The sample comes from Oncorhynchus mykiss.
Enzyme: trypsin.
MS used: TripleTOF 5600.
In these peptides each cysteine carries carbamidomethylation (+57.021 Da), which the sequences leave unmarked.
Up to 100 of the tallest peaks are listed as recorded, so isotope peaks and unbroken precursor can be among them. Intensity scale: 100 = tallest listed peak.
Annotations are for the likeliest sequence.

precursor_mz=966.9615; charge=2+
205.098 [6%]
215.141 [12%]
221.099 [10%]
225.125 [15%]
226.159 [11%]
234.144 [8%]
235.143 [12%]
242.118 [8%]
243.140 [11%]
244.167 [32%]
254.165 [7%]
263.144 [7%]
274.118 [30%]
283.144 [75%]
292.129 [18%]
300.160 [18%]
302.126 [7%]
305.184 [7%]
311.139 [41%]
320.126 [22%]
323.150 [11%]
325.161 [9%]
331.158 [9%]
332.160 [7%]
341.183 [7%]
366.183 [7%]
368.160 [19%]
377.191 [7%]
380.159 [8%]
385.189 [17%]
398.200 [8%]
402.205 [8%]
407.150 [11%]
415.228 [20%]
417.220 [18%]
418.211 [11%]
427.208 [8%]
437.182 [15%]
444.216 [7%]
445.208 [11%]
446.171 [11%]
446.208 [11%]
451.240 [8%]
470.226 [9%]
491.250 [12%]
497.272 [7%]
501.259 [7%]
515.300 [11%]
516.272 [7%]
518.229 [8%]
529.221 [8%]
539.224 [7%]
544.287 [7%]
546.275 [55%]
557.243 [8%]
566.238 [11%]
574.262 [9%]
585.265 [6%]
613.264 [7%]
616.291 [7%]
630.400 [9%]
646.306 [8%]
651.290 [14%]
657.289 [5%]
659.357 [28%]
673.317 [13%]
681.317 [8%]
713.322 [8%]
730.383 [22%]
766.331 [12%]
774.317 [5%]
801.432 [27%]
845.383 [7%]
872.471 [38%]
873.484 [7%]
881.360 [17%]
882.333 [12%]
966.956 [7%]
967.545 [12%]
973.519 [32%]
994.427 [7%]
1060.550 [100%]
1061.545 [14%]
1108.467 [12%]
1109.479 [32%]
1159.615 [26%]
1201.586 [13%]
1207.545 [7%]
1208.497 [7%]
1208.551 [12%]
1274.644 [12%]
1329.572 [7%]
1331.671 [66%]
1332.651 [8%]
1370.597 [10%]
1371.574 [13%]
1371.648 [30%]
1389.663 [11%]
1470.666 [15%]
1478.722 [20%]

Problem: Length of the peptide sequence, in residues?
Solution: It has 19 residues.

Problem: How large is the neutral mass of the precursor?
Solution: First m/z − 1.00728, then × 2: 1931.908 Da.

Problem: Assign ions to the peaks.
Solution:
244.167,y2
415.228,y4
546.275,y5
659.357,y6
730.383,y7
801.432,y8
872.471,y9
973.519,y10
1060.550,y11
1159.615,y12
1274.644,y13
1331.671,y14
1478.722,y15
311.139,b2
368.160,b3
774.317,b7
341.183,y3-NH3
398.200,y4-NH3
437.182,b4-H2O
283.144,a2
205.098,internal FG
274.118,internal FGS-H2O
292.129,internal FGS
320.126,internal FGD
1061.545,y11 iso1

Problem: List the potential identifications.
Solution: YFGSFGDVSTAAAIMGNPK 99%
Likely interfering peptide: ELGYVYVNIDDCWASK [z=2] - y2 234.144, y3 305.184, y5 651.290, y8 994.427, y10 1207.545